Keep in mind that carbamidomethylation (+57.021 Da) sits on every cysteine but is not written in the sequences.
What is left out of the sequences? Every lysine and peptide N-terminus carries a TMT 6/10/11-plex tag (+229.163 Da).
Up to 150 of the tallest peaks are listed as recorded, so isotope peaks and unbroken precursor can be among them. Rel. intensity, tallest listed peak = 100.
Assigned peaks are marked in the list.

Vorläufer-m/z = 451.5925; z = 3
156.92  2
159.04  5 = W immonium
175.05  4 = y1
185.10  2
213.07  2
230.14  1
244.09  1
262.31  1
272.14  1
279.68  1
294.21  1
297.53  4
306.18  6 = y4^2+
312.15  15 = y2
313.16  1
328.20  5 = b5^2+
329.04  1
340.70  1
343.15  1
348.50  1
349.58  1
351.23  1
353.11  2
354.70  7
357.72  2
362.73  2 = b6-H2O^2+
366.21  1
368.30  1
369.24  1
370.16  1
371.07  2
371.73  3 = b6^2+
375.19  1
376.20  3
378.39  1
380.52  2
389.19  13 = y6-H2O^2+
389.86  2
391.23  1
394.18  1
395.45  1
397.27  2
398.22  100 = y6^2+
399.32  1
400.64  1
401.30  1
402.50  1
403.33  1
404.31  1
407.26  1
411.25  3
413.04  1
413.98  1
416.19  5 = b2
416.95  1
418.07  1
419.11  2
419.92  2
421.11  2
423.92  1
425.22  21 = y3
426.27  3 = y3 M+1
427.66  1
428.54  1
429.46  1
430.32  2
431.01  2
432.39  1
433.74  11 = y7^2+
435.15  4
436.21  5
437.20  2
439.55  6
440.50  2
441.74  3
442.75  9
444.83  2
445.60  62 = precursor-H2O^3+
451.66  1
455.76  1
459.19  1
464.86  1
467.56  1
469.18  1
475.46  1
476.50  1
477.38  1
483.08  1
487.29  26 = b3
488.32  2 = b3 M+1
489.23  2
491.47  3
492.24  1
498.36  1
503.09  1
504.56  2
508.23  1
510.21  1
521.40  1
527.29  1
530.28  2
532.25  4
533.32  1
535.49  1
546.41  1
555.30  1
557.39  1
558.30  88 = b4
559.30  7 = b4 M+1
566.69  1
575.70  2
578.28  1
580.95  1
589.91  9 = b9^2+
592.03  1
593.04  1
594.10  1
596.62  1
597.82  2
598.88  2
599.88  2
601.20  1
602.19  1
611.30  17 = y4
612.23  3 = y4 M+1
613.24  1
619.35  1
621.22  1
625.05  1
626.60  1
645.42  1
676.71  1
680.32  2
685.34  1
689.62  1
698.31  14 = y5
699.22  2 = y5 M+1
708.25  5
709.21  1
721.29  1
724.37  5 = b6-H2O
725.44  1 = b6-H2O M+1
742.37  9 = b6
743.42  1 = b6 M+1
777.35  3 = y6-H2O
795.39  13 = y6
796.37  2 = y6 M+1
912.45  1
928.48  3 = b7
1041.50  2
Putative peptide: SVAAPSWLHR
How sure: 99%
Modified residues: only the fixed ones; Molecular formula: C59[13C]4H98N17[15N]O15; Matched intensity: 73%; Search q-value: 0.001; From protein: Vigilin (HDLBP, Q00341); Measured neutral mass: 1351.756 Da; Specificity: one end was not made by the enzyme; Order taken from the database: S1-V2

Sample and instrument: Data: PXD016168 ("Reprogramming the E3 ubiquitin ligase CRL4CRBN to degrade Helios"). Material from Homo sapiens was analysed. The digesting enzyme was trypsin. Note that the data were acquired on Orbitrap Fusion Lumos with CID fragmentation. MS2 resolution: low (0.5 m/z tolerance).